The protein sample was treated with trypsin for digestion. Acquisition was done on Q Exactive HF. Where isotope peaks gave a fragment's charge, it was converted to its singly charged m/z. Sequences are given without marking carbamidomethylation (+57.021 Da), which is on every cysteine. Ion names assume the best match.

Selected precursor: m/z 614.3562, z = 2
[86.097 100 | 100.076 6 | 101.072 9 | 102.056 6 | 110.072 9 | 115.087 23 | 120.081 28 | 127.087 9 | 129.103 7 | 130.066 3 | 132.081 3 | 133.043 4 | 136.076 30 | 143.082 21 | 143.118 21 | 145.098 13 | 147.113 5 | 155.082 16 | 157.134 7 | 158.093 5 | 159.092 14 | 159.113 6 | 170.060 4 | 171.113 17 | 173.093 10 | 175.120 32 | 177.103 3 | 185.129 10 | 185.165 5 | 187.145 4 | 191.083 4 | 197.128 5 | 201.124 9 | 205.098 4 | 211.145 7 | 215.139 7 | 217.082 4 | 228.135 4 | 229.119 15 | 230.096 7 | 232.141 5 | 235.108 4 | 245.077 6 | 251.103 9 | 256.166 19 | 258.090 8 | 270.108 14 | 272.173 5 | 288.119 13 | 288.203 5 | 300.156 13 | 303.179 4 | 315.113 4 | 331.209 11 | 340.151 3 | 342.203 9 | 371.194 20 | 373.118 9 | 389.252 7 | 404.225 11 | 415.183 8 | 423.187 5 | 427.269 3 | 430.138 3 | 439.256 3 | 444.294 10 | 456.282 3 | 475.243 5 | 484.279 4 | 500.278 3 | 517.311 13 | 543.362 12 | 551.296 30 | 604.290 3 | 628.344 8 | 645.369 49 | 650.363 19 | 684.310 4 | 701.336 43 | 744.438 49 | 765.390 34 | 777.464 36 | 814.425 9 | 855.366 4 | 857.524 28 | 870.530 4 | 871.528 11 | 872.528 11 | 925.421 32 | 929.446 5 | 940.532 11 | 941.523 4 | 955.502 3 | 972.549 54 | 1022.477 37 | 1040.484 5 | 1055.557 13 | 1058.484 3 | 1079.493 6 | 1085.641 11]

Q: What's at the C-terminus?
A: It is arginine (R).

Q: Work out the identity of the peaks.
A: 175.12 = y1, 288.20 = y2, 389.25 = y3, 517.31 = y4, 645.37 = y5, 744.44 = y6, 857.52 = y7, 972.55 = y8, 1085.64 = y9, 143.08 = b2, 256.17 = b3, 371.19 = b4, 484.28 = b5, 158.09 = y1-NH3, 628.34 = y5-NH3, 115.09 = a2, 456.28 = a5, 300.16 = internal ALD, 342.20 = internal LDL, 86.10 = imm. L/I, 101.07 = imm. Q

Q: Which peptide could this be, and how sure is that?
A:
* AALDLVQQTLR [firm]